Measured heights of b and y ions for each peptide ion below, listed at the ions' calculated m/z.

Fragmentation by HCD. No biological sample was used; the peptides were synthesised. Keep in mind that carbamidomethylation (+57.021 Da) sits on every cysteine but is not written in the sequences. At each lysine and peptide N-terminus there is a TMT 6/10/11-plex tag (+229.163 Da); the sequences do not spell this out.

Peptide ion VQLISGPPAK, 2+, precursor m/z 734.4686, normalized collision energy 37
329.239 <59> b1
376.276 <35> y1
447.313 <5> y2
457.297 <100> b2
544.366 <28> y3
570.381 <87> b3
641.418 <88> y4
683.465 <53> b4
698.440 <61> y5
770.497 <33> b5
785.472 <87> y6
827.519 <34> b6
898.556 <34> y7
924.572 <4> b7
1011.640 <17> y8
1092.661 <4> b9
1139.699 <17> y9

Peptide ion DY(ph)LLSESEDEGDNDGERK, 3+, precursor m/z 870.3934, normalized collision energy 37
266.692 <18> y2^2
331.213 <4> y3^2
345.197 <26> b1
359.724 <100> y4^2
376.276 <32> y1
417.238 <5> y5^2
474.259 <60> y6^2
531.773 <4> y7^2
532.377 <4> y2
560.283 <22> y8^2
588.227 <17> b2
624.805 <43> y9^2
682.318 <4> y10^2
701.311 <26> b3
718.441 <12> y4
790.355 <19> y12^2
814.395 <24> b4
898.393 <13> y14^2
901.427 <5> b5
947.511 <6> y6
954.935 <14> y15^2
1011.477 <4> y16^2
1030.470 <11> b6
1119.559 <4> y8
1248.602 <4> y9
1361.571 <11> b9
1363.629 <5> y10
1490.614 <5> b10

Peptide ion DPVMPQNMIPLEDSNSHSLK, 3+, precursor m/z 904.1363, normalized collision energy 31
345.197 <12> b1
357.229 <3> y4^2
376.276 <13> y1
400.745 <2> y5^2
457.766 <2> y6^2
489.360 <7> y2
501.283 <7> y7^2
541.318 <13> b3
558.796 <4> y8^2
576.392 <17> y3
623.317 <5> y9^2
672.359 <100> b4
679.859 <2> y10^2
713.451 <10> y4
728.386 <52> y11^2
784.928 <4> y12^2
800.483 <5> y5
897.470 <14> b6
914.526 <8> y6
1001.558 <9> y7
1011.513 <25> b7
1020.025 <3> y16^2
1116.585 <13> y8
1142.554 <32> b8
1183.606 <3> y19^2
1245.627 <11> y9
1255.638 <29> b9
1358.711 <5> y10
1455.764 <89> y11
1568.848 <4> y12

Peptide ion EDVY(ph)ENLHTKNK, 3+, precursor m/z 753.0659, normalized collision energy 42
359.213 <40> b1
376.276 <43> y1
424.292 <8> y3^2
474.240 <100> b2
474.816 <18> y4^2
490.319 <36> y2
543.345 <19> y5^2
573.308 <41> b3
599.887 <7> y6^2
656.909 <10> y7^2
816.338 <13> b4
847.577 <13> y3
941.461 <5> b11^2
945.380 <15> b5
948.624 <20> y4
1059.423 <21> b6
1085.683 <6> y5
1172.507 <6> b7

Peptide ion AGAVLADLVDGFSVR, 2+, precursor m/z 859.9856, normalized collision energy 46
175.119 <71> y1
274.187 <11> y2
301.207 <29> b1
358.229 <48> b2
361.219 <6> y3
429.266 <87> b3
508.288 <3> y4
528.334 <52> b4
565.309 <100> y5
641.418 <19> b5
680.336 <23> y6
712.456 <6> b6
779.405 <1> y7
827.482 <33> b7
892.489 <5> y8
940.567 <3> b8

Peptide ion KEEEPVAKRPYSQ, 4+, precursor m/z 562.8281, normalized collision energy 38
147.076 <15> y1
234.108 <17> y2
294.218 <13> b1^2
358.739 <30> b2^2
423.260 <38> b3^2
487.782 <100> b4^2
494.225 <12> y4
504.295 <5> y6^2
533.662 <25> b8^3
536.308 <20> b5^2
539.814 <3> y7^2
585.696 <10> b9^3
585.842 <20> b6^2
589.348 <2> y8^2
621.361 <8> b7^2
637.875 <72> y9^2
650.326 <3> y5
702.396 <22> y10^2
766.917 <13> y11^2
831.438 <8> y12^2
974.556 <3> b4

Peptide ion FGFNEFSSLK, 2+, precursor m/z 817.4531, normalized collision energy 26
376.276 <100> y1
377.239 <77> b1
434.260 <28> b2
489.360 <25> y2
576.392 <35> y3
581.328 <48> b3
663.424 <49> y4
695.371 <29> b4
810.492 <70> y5
824.414 <74> b5
939.535 <24> y6
971.482 <40> b6
1053.578 <43> y7
1058.514 <23> b7
1145.547 <23> b8
1257.668 <79> y9
1258.631 <70> b9

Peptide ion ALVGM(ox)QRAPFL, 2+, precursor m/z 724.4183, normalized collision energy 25
301.207 <100> b1
376.223 <50> y3
414.291 <100> b2
501.292 <50> b7^2
513.360 <50> b3
536.810 <50> b8^2
658.871 <50> b10^2
717.417 <50> b5